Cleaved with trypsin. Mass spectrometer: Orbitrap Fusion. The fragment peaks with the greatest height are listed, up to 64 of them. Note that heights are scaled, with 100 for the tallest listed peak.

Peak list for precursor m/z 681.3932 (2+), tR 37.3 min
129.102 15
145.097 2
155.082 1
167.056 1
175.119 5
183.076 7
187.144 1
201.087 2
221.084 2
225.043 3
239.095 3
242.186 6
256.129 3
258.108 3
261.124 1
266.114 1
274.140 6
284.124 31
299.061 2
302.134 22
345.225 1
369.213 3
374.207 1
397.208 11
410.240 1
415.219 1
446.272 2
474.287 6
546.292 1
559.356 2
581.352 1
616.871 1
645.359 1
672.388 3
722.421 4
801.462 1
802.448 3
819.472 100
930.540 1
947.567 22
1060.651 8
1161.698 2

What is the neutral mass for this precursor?
That works out to 1360.772 Da: (m/z − 1.00728) × 2.

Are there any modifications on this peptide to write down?
Yes. Modification(s): acetylation on the N-terminus.

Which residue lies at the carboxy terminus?
The residue is arginine (R).

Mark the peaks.
175.119,y1 +R
345.225,y3 +AV
446.272,y4 +T
559.356,y5 +L
722.421,y6 +Y
819.472,y7 +P
410.240,y7 2+
947.567,y8 +K
474.287,y8 2+
1060.651,y9 +L
1161.698,y10 +T
581.352,y10 2+
616.871,y11 2+ +A
201.087,b2 +[Acetyl]-SA
302.134,b3 +T
415.219,b4 +L
801.462,y7-H2O
802.448,y7-NH3
930.540,y8-NH3
183.076,b2-H2O
284.124,b3-H2O
397.208,b4-H2O
274.140,a3
672.388,precursor-H2O 2+
242.186,LK internal
261.124,PY internal
374.207,PYL internal
546.292,PYLTA internal
645.359,PYLTAV internal

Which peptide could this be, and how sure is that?
1. [Acetyl]-SATLKPYLTAVR, 99%

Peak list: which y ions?
y1, y3, y4, y5, y6, y7, y8, y9, y10 and y11.

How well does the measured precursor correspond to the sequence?
m/z (calc) = 681.3930; error = +0.3 ppm.

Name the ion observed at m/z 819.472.
m/z 819.472 is assigned as y7, that is, the last 7 residues (PYLTAVR), charge 1+.